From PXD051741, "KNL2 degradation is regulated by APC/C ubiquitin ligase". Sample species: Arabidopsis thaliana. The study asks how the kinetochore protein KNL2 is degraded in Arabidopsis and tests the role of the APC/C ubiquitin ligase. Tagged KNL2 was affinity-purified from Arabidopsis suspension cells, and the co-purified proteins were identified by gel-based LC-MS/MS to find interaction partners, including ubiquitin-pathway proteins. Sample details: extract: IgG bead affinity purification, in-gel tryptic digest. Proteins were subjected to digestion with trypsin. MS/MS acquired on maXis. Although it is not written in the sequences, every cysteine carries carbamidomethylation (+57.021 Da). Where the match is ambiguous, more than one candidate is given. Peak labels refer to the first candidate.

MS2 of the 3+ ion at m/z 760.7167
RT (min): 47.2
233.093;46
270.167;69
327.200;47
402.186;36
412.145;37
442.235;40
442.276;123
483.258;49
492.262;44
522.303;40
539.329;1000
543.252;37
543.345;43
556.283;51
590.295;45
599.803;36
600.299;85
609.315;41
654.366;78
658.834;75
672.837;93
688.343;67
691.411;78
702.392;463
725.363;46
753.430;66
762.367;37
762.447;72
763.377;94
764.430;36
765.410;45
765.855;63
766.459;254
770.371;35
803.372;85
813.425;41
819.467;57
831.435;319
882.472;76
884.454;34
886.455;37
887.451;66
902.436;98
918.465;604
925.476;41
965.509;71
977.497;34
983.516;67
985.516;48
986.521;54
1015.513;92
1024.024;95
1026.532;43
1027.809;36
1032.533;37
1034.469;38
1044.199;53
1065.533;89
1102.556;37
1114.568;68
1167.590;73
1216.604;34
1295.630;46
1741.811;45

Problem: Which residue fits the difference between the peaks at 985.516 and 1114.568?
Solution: Here the gap is 129.052, a match for glutamate (E) with its residue mass of 129.043.

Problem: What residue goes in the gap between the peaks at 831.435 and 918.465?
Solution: gap=87.030; residue=serine (S); residue mass=87.032

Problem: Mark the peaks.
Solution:
442.28 → y4+
539.33 → y5+ +P
270.17 → y5++
702.39 → y6+ +Y
831.44 → y7+ +E
918.47 → y8+ +S
1065.53 → y9+ +F
1295.63 → y11+ +ET
925.48 → y16++
233.09 → b2+ +MT
886.46 → b8+
985.52 → b9+ +V
1114.57 → b10+ +E
725.36 → b13++ +TFS
1741.81 → b15+ +EY
522.30 → y5-NH3+
813.43 → y7-H2O+
1015.51 → y18-H2O++
672.84 → b12-H2O++
327.20 → int. PTK
654.37 → int. PTKPMV
986.52 → b9+ M+1

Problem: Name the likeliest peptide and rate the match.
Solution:
  MTPTKPMVVETFSEYPPLGR [99%]

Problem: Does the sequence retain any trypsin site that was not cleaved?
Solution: Zero.

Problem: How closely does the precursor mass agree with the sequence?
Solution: Calculated m/z 760.7183 implies an error of -2.1 ppm.